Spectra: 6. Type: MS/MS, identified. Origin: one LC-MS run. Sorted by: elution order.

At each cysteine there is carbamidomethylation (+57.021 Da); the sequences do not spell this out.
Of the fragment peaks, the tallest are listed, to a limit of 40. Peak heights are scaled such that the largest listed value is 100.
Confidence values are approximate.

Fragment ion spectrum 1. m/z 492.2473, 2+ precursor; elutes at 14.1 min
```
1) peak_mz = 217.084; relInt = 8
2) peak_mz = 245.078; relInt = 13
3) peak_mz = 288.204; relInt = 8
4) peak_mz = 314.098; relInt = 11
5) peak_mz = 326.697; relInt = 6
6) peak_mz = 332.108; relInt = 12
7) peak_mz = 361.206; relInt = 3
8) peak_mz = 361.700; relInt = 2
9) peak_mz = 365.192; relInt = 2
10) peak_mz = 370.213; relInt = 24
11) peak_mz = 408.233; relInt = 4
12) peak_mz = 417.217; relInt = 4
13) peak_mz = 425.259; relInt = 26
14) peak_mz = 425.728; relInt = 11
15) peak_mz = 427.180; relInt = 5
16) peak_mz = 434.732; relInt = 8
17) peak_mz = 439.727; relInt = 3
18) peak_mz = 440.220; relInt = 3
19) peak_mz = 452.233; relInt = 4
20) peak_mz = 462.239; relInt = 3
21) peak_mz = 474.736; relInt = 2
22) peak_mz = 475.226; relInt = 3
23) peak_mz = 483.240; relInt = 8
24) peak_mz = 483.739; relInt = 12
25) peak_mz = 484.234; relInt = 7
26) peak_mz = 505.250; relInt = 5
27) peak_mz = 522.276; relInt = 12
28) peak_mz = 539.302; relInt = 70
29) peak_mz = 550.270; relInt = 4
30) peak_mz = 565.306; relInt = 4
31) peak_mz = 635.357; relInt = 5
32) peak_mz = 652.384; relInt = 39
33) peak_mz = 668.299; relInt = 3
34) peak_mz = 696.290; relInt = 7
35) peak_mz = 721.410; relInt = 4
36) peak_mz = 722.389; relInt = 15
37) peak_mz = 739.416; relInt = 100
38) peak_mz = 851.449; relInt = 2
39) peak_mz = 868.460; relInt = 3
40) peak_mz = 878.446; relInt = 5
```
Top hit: DESLNHLR
Chance of being right: 99%
Measured neutral mass: 982.480 Da
Peak assignments:
```
1) peak_mz = 217.084; relInt = 8; ann = a2+
2) peak_mz = 245.078; relInt = 13; ann = b2+
3) peak_mz = 288.204; relInt = 8; ann = y2+
4) peak_mz = 314.098; relInt = 11; ann = b3-H2O+
5) peak_mz = 326.697; relInt = 6; ann = y5++
6) peak_mz = 332.108; relInt = 12; ann = b3+
7) peak_mz = 361.206; relInt = 3; ann = y6-H2O++
8) peak_mz = 361.700; relInt = 2; ann = y6-NH3++
9) peak_mz = 365.192; relInt = 2; ann = LNH internal
10) peak_mz = 370.213; relInt = 24; ann = y6++
11) peak_mz = 408.233; relInt = 4; ann = y3-NH3+
12) peak_mz = 417.217; relInt = 4; ann = ?
13) peak_mz = 425.259; relInt = 26; ann = y3+
14) peak_mz = 425.728; relInt = 11; ann = y7-H2O++
15) peak_mz = 427.180; relInt = 5; ann = b4-H2O+
16) peak_mz = 434.732; relInt = 8; ann = y7++
17) peak_mz = 439.727; relInt = 3; ann = ?
18) peak_mz = 440.220; relInt = 3; ann = ?
19) peak_mz = 452.233; relInt = 4; ann = ?
20) peak_mz = 462.239; relInt = 3; ann = ?
21) peak_mz = 474.736; relInt = 2; ann = ?
22) peak_mz = 475.226; relInt = 3; ann = ?
23) peak_mz = 483.240; relInt = 8; ann = precursor-H2O++
24) peak_mz = 483.739; relInt = 12; ann = precursor-NH3++
25) peak_mz = 484.234; relInt = 7; ann = ?
26) peak_mz = 505.250; relInt = 5; ann = ?
27) peak_mz = 522.276; relInt = 12; ann = y4-NH3+
28) peak_mz = 539.302; relInt = 70; ann = y4+
29) peak_mz = 550.270; relInt = 4; ann = ?
30) peak_mz = 565.306; relInt = 4; ann = ?
31) peak_mz = 635.357; relInt = 5; ann = y5-NH3+
32) peak_mz = 652.384; relInt = 39; ann = y5+
33) peak_mz = 668.299; relInt = 3; ann = a6+
34) peak_mz = 696.290; relInt = 7; ann = b6+
35) peak_mz = 721.410; relInt = 4; ann = y6-H2O+
36) peak_mz = 722.389; relInt = 15; ann = y6-NH3+
37) peak_mz = 739.416; relInt = 100; ann = y6+
38) peak_mz = 851.449; relInt = 2; ann = ?
39) peak_mz = 868.460; relInt = 3; ann = y7+
40) peak_mz = 878.446; relInt = 5; ann = ?
```

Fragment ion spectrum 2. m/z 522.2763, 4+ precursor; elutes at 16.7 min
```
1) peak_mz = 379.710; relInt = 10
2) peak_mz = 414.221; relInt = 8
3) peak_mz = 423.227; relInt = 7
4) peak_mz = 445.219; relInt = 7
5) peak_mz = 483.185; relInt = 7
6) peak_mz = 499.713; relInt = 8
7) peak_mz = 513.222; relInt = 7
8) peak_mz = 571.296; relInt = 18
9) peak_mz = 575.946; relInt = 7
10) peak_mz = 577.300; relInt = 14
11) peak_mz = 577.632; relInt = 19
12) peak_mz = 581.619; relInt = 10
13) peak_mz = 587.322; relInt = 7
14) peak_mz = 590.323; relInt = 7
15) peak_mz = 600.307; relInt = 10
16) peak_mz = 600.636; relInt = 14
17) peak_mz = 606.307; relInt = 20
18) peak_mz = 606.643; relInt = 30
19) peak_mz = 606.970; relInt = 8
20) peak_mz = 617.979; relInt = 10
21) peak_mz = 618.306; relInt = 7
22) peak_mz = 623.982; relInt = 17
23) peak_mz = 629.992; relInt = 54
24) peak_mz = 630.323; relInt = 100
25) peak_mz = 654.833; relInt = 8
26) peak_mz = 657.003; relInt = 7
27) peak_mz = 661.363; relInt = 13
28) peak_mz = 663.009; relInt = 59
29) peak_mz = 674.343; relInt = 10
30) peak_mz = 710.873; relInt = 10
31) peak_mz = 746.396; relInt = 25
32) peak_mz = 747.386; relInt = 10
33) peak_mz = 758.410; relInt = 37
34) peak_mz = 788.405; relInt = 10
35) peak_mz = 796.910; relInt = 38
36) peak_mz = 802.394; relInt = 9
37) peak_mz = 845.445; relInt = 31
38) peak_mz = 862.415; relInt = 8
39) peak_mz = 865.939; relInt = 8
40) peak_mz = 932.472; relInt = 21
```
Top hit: VVASHTAIFREEEEKNVK
Chance of being right: 90%
Measured neutral mass: 2085.076 Da
Peak assignments:
```
1) peak_mz = 379.710; relInt = 10; ann = ?
2) peak_mz = 414.221; relInt = 8; ann = ?
3) peak_mz = 423.227; relInt = 7; ann = ?
4) peak_mz = 445.219; relInt = 7; ann = ?
5) peak_mz = 483.185; relInt = 7; ann = ?
6) peak_mz = 499.713; relInt = 8; ann = ?
7) peak_mz = 513.222; relInt = 7; ann = ?
8) peak_mz = 571.296; relInt = 18; ann = ?
9) peak_mz = 575.946; relInt = 7; ann = ?
10) peak_mz = 577.300; relInt = 14; ann = y14+++
11) peak_mz = 577.632; relInt = 19; ann = y14+++ iso1
12) peak_mz = 581.619; relInt = 10; ann = ?
13) peak_mz = 587.322; relInt = 7; ann = ?
14) peak_mz = 590.323; relInt = 7; ann = ?
15) peak_mz = 600.307; relInt = 10; ann = ?
16) peak_mz = 600.636; relInt = 14; ann = ?
17) peak_mz = 606.307; relInt = 20; ann = y15+++
18) peak_mz = 606.643; relInt = 30; ann = y15+++ iso1
19) peak_mz = 606.970; relInt = 8; ann = ?
20) peak_mz = 617.979; relInt = 10; ann = ?
21) peak_mz = 618.306; relInt = 7; ann = ?
22) peak_mz = 623.982; relInt = 17; ann = ?
23) peak_mz = 629.992; relInt = 54; ann = y16+++
24) peak_mz = 630.323; relInt = 100; ann = y16+++ iso1
25) peak_mz = 654.833; relInt = 8; ann = ?
26) peak_mz = 657.003; relInt = 7; ann = ?
27) peak_mz = 661.363; relInt = 13; ann = ?
28) peak_mz = 663.009; relInt = 59; ann = y17+++
29) peak_mz = 674.343; relInt = 10; ann = ?
30) peak_mz = 710.873; relInt = 10; ann = y11++
31) peak_mz = 746.396; relInt = 25; ann = y6+
32) peak_mz = 747.386; relInt = 10; ann = ?
33) peak_mz = 758.410; relInt = 37; ann = ?
34) peak_mz = 788.405; relInt = 10; ann = y13-NH3++
35) peak_mz = 796.910; relInt = 38; ann = y13++
36) peak_mz = 802.394; relInt = 9; ann = ?
37) peak_mz = 845.445; relInt = 31; ann = ?
38) peak_mz = 862.415; relInt = 8; ann = ?
39) peak_mz = 865.939; relInt = 8; ann = ?
40) peak_mz = 932.472; relInt = 21; ann = ?
```

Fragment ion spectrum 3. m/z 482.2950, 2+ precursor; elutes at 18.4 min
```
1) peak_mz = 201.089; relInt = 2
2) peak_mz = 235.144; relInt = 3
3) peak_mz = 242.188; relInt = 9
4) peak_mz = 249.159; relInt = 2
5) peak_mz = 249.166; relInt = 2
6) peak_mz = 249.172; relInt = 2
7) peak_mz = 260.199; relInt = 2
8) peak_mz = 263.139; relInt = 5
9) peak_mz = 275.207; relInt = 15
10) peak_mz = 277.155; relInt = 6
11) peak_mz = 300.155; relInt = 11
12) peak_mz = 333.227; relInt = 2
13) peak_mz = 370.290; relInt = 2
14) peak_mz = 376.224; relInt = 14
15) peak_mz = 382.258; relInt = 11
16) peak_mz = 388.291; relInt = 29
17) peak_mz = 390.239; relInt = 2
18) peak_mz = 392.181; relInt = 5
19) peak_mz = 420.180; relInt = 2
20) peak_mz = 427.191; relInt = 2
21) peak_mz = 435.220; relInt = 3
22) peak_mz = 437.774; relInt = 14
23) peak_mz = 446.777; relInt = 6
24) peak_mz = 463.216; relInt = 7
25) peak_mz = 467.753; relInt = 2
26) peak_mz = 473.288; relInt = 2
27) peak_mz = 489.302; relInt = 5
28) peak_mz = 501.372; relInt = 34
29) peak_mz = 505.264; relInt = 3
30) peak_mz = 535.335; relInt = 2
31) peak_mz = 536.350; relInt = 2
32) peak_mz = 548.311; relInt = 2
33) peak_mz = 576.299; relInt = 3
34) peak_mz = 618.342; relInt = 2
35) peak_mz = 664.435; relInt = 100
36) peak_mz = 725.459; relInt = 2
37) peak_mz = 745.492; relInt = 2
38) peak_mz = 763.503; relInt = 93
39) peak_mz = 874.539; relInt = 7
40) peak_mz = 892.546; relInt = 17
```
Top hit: AEVYILKK
Chance of being right: 99%
Measured neutral mass: 962.575 Da
Peak assignments:
```
1) peak_mz = 201.089; relInt = 2; ann = b2+
2) peak_mz = 235.144; relInt = 3; ann = VY-CO internal
3) peak_mz = 242.188; relInt = 9; ann = LK internal
4) peak_mz = 249.159; relInt = 2; ann = YI-CO internal
5) peak_mz = 249.166; relInt = 2; ann = ?
6) peak_mz = 249.172; relInt = 2; ann = ?
7) peak_mz = 260.199; relInt = 2; ann = ?
8) peak_mz = 263.139; relInt = 5; ann = VY internal
9) peak_mz = 275.207; relInt = 15; ann = y2+
10) peak_mz = 277.155; relInt = 6; ann = YI internal
11) peak_mz = 300.155; relInt = 11; ann = b3+
12) peak_mz = 333.227; relInt = 2; ann = ?
13) peak_mz = 370.290; relInt = 2; ann = ?
14) peak_mz = 376.224; relInt = 14; ann = VYI internal
15) peak_mz = 382.258; relInt = 11; ann = y6++
16) peak_mz = 388.291; relInt = 29; ann = y3+
17) peak_mz = 390.239; relInt = 2; ann = YIL internal
18) peak_mz = 392.181; relInt = 5; ann = EVY internal
19) peak_mz = 420.180; relInt = 2; ann = ?
20) peak_mz = 427.191; relInt = 2; ann = ?
21) peak_mz = 435.220; relInt = 3; ann = a4+
22) peak_mz = 437.774; relInt = 14; ann = y7-H2O++
23) peak_mz = 446.777; relInt = 6; ann = y7++
24) peak_mz = 463.216; relInt = 7; ann = b4+
25) peak_mz = 467.753; relInt = 2; ann = ?
26) peak_mz = 473.288; relInt = 2; ann = precursor-H2O++
27) peak_mz = 489.302; relInt = 5; ann = VYIL internal
28) peak_mz = 501.372; relInt = 34; ann = y4+
29) peak_mz = 505.264; relInt = 3; ann = EVYI internal
30) peak_mz = 535.335; relInt = 2; ann = ?
31) peak_mz = 536.350; relInt = 2; ann = ?
32) peak_mz = 548.311; relInt = 2; ann = ?
33) peak_mz = 576.299; relInt = 3; ann = b5+
34) peak_mz = 618.342; relInt = 2; ann = ?
35) peak_mz = 664.435; relInt = 100; ann = y5+
36) peak_mz = 725.459; relInt = 2; ann = ?
37) peak_mz = 745.492; relInt = 2; ann = ?
38) peak_mz = 763.503; relInt = 93; ann = y6+
39) peak_mz = 874.539; relInt = 7; ann = y7-H2O+
40) peak_mz = 892.546; relInt = 17; ann = y7+
```

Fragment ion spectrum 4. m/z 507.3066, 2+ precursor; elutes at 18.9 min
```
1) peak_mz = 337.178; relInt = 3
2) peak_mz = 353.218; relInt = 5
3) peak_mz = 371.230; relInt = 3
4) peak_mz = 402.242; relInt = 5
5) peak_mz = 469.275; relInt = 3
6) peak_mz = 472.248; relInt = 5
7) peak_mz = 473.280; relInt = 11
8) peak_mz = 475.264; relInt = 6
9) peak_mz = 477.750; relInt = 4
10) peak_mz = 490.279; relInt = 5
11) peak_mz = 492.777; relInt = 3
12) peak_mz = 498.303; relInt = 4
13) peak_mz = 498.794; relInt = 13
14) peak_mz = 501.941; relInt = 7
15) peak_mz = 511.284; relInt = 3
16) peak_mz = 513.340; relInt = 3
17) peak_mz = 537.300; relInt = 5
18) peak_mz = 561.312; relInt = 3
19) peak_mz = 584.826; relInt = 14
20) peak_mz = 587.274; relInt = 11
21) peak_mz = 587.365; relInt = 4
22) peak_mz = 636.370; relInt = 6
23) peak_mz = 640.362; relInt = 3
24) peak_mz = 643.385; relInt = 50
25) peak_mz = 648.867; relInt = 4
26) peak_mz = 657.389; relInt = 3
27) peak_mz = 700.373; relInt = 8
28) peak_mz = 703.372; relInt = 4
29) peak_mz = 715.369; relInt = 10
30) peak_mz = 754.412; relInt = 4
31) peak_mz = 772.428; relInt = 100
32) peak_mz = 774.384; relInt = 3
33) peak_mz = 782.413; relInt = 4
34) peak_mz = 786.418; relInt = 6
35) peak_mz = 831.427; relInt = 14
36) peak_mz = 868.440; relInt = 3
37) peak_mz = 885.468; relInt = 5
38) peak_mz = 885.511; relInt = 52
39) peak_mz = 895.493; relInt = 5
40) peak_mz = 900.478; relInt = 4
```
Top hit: KIEGIANIR
Chance of being right: 99%
Measured neutral mass: 1012.599 Da
Peak assignments:
```
1) peak_mz = 337.178; relInt = 3; ann = ?
2) peak_mz = 353.218; relInt = 5; ann = b3-H2O+
3) peak_mz = 371.230; relInt = 3; ann = b3+
4) peak_mz = 402.242; relInt = 5; ann = y3+
5) peak_mz = 469.275; relInt = 3; ann = ?
6) peak_mz = 472.248; relInt = 5; ann = ?
7) peak_mz = 473.280; relInt = 11; ann = y4+
8) peak_mz = 475.264; relInt = 6; ann = ?
9) peak_mz = 477.750; relInt = 4; ann = ?
10) peak_mz = 490.279; relInt = 5; ann = ?
11) peak_mz = 492.777; relInt = 3; ann = ?
12) peak_mz = 498.303; relInt = 4; ann = precursor-H2O++
13) peak_mz = 498.794; relInt = 13; ann = precursor-NH3++
14) peak_mz = 501.941; relInt = 7; ann = ?
15) peak_mz = 511.284; relInt = 3; ann = ?
16) peak_mz = 513.340; relInt = 3; ann = ?
17) peak_mz = 537.300; relInt = 5; ann = ?
18) peak_mz = 561.312; relInt = 3; ann = ?
19) peak_mz = 584.826; relInt = 14; ann = ?
20) peak_mz = 587.274; relInt = 11; ann = ?
21) peak_mz = 587.365; relInt = 4; ann = ?
22) peak_mz = 636.370; relInt = 6; ann = ?
23) peak_mz = 640.362; relInt = 3; ann = ?
24) peak_mz = 643.385; relInt = 50; ann = y6+
25) peak_mz = 648.867; relInt = 4; ann = ?
26) peak_mz = 657.389; relInt = 3; ann = ?
27) peak_mz = 700.373; relInt = 8; ann = ?
28) peak_mz = 703.372; relInt = 4; ann = ?
29) peak_mz = 715.369; relInt = 10; ann = ?
30) peak_mz = 754.412; relInt = 4; ann = y7-H2O+
31) peak_mz = 772.428; relInt = 100; ann = y7+
32) peak_mz = 774.384; relInt = 3; ann = ?
33) peak_mz = 782.413; relInt = 4; ann = ?
34) peak_mz = 786.418; relInt = 6; ann = ?
35) peak_mz = 831.427; relInt = 14; ann = ?
36) peak_mz = 868.440; relInt = 3; ann = ?
37) peak_mz = 885.468; relInt = 5; ann = ?
38) peak_mz = 885.511; relInt = 52; ann = y8+
39) peak_mz = 895.493; relInt = 5; ann = ?
40) peak_mz = 900.478; relInt = 4; ann = ?
```

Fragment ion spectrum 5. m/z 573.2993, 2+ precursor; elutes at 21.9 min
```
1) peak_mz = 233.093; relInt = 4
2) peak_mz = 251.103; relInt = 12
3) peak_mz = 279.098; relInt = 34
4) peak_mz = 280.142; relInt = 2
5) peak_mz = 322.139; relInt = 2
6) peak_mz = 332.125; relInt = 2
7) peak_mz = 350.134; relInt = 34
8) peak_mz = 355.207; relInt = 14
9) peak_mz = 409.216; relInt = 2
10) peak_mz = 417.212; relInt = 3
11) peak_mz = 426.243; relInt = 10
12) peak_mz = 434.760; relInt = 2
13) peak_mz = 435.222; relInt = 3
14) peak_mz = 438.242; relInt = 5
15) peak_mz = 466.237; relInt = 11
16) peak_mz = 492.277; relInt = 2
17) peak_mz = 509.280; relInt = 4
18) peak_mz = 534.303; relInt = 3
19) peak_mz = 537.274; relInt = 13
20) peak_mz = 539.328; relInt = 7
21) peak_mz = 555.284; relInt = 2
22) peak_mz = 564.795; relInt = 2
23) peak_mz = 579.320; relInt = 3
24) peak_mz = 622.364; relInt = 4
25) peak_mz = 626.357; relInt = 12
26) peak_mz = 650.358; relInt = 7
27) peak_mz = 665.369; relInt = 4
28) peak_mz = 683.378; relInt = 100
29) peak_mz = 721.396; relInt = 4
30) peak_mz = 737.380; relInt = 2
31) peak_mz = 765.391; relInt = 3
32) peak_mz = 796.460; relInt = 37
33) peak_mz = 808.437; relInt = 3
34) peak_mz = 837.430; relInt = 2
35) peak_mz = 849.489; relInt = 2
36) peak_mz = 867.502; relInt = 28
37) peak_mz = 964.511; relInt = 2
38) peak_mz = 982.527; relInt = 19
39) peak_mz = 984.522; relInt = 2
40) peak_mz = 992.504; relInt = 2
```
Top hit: YDALGSIAHAK
Chance of being right: 99%
Measured neutral mass: 1144.584 Da
Peak assignments:
```
1) peak_mz = 233.093; relInt = 4; ann = ?
2) peak_mz = 251.103; relInt = 12; ann = a2+
3) peak_mz = 279.098; relInt = 34; ann = b2+
4) peak_mz = 280.142; relInt = 2; ann = ?
5) peak_mz = 322.139; relInt = 2; ann = a3+
6) peak_mz = 332.125; relInt = 2; ann = b3-H2O+
7) peak_mz = 350.134; relInt = 34; ann = b3+
8) peak_mz = 355.207; relInt = 14; ann = y3+
9) peak_mz = 409.216; relInt = 2; ann = y4-NH3+
10) peak_mz = 417.212; relInt = 3; ann = ?
11) peak_mz = 426.243; relInt = 10; ann = y4+
12) peak_mz = 434.760; relInt = 2; ann = ?
13) peak_mz = 435.222; relInt = 3; ann = ?
14) peak_mz = 438.242; relInt = 5; ann = ?
15) peak_mz = 466.237; relInt = 11; ann = ?
16) peak_mz = 492.277; relInt = 2; ann = ?
17) peak_mz = 509.280; relInt = 4; ann = ?
18) peak_mz = 534.303; relInt = 3; ann = ?
19) peak_mz = 537.274; relInt = 13; ann = ?
20) peak_mz = 539.328; relInt = 7; ann = y5+
21) peak_mz = 555.284; relInt = 2; ann = ?
22) peak_mz = 564.795; relInt = 2; ann = ?
23) peak_mz = 579.320; relInt = 3; ann = ?
24) peak_mz = 622.364; relInt = 4; ann = ?
25) peak_mz = 626.357; relInt = 12; ann = y6+
26) peak_mz = 650.358; relInt = 7; ann = ?
27) peak_mz = 665.369; relInt = 4; ann = y7-H2O+
28) peak_mz = 683.378; relInt = 100; ann = y7+
29) peak_mz = 721.396; relInt = 4; ann = ?
30) peak_mz = 737.380; relInt = 2; ann = ?
31) peak_mz = 765.391; relInt = 3; ann = ?
32) peak_mz = 796.460; relInt = 37; ann = y8+
33) peak_mz = 808.437; relInt = 3; ann = ?
34) peak_mz = 837.430; relInt = 2; ann = ?
35) peak_mz = 849.489; relInt = 2; ann = y9-H2O+
36) peak_mz = 867.502; relInt = 28; ann = y9+
37) peak_mz = 964.511; relInt = 2; ann = y10-H2O+
38) peak_mz = 982.527; relInt = 19; ann = y10+
39) peak_mz = 984.522; relInt = 2; ann = ?
40) peak_mz = 992.504; relInt = 2; ann = ?
```

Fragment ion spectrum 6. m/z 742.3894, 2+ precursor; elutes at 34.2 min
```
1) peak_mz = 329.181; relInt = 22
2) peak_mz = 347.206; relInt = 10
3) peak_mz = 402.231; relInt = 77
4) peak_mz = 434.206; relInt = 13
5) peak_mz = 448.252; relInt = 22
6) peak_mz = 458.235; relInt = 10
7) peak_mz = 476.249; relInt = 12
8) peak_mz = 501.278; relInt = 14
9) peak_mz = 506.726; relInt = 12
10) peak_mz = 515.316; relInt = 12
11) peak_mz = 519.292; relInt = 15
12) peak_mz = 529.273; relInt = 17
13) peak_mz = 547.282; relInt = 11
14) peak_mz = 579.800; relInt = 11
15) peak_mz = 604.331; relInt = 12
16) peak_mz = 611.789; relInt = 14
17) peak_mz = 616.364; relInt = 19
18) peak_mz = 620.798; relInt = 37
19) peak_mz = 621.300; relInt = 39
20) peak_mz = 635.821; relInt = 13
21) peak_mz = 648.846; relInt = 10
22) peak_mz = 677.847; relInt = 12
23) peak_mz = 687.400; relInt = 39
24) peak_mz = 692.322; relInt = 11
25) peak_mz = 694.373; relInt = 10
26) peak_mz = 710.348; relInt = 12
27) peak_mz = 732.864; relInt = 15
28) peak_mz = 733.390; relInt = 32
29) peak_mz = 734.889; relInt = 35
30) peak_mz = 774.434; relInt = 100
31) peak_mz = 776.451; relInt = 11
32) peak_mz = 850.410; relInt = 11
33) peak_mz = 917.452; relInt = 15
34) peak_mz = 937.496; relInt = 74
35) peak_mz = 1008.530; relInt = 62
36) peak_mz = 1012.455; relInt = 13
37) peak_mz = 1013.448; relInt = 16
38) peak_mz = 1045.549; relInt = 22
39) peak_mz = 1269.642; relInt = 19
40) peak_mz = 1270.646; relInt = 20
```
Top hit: TLGGFAYSATLPSAK
Chance of being right: 99%
Measured neutral mass: 1482.764 Da
Peak assignments:
```
1) peak_mz = 329.181; relInt = 22; ann = b4+
2) peak_mz = 347.206; relInt = 10; ann = ?
3) peak_mz = 402.231; relInt = 77; ann = y4+
4) peak_mz = 434.206; relInt = 13; ann = ?
5) peak_mz = 448.252; relInt = 22; ann = a5+
6) peak_mz = 458.235; relInt = 10; ann = b5-H2O+
7) peak_mz = 476.249; relInt = 12; ann = b5+
8) peak_mz = 501.278; relInt = 14; ann = ?
9) peak_mz = 506.726; relInt = 12; ann = ?
10) peak_mz = 515.316; relInt = 12; ann = y5+
11) peak_mz = 519.292; relInt = 15; ann = a6+
12) peak_mz = 529.273; relInt = 17; ann = b6-H2O+
13) peak_mz = 547.282; relInt = 11; ann = b6+
14) peak_mz = 579.800; relInt = 11; ann = ?
15) peak_mz = 604.331; relInt = 12; ann = ?
16) peak_mz = 611.789; relInt = 14; ann = ?
17) peak_mz = 616.364; relInt = 19; ann = y6+
18) peak_mz = 620.798; relInt = 37; ann = ?
19) peak_mz = 621.300; relInt = 39; ann = ?
20) peak_mz = 635.821; relInt = 13; ann = ?
21) peak_mz = 648.846; relInt = 10; ann = ?
22) peak_mz = 677.847; relInt = 12; ann = ?
23) peak_mz = 687.400; relInt = 39; ann = y7+
24) peak_mz = 692.322; relInt = 11; ann = ?
25) peak_mz = 694.373; relInt = 10; ann = ?
26) peak_mz = 710.348; relInt = 12; ann = b7+
27) peak_mz = 732.864; relInt = 15; ann = ?
28) peak_mz = 733.390; relInt = 32; ann = precursor-H2O++
29) peak_mz = 734.889; relInt = 35; ann = ?
30) peak_mz = 774.434; relInt = 100; ann = y8+
31) peak_mz = 776.451; relInt = 11; ann = ?
32) peak_mz = 850.410; relInt = 11; ann = b9-H2O+
33) peak_mz = 917.452; relInt = 15; ann = ?
34) peak_mz = 937.496; relInt = 74; ann = y9+
35) peak_mz = 1008.530; relInt = 62; ann = y10+
36) peak_mz = 1012.455; relInt = 13; ann = ?
37) peak_mz = 1013.448; relInt = 16; ann = ?
38) peak_mz = 1045.549; relInt = 22; ann = ?
39) peak_mz = 1269.642; relInt = 19; ann = y13+
40) peak_mz = 1270.646; relInt = 20; ann = y13+ iso1
```

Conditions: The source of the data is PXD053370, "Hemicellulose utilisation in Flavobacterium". organism=Flavobacterium sp. F52. Experimental condition: material: whole cells; medium: minimal A medium with glucose. Digest: trypsin. These spectra were measured on Orbitrap Fusion.